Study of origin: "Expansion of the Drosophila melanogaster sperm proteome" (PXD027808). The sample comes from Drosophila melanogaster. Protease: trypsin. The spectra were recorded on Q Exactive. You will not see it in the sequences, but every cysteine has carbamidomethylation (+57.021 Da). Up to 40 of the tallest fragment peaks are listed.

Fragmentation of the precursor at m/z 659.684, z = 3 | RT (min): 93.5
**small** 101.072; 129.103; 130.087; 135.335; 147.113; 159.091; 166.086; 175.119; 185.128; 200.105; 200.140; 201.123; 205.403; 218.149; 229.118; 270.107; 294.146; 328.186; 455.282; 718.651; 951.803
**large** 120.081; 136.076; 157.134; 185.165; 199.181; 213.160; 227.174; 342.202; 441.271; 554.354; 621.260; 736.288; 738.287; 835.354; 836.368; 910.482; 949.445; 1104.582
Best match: LLDLVLYAQLVDQCDAK (prob. 99%)
Mods: only the fixed ones | Monoisotopic mass: 1976.0289 Da | Matched intensity: 64% | Protein: Glyceraldehyde-3-phosphate dehydrogenase (Gapdh3, Q7JY07) | Residues: 322-338 | Precursor neutral mass: 1976.030 Da | Residues the ladder does not order: L6-L10, Q13-D15
What each peak is: y7 835.354 | y6 736.288 | imm Y 136.076 | a2 199.181 | b3 342.202 | internal-LV-CO 185.165 | internal-LV 213.160 | y5 621.260 | b5 554.354 | internal-LDLV 441.271 | b2 227.174 | internal-DLV 328.186 | y2-NH3 201.123 | imm Q 101.072 | y1-NH3 130.087 | y1-H2O 129.103 | internal-LD 229.118 | y2 218.149 | b4 455.282 | y1 147.113 | y2-H2O 200.140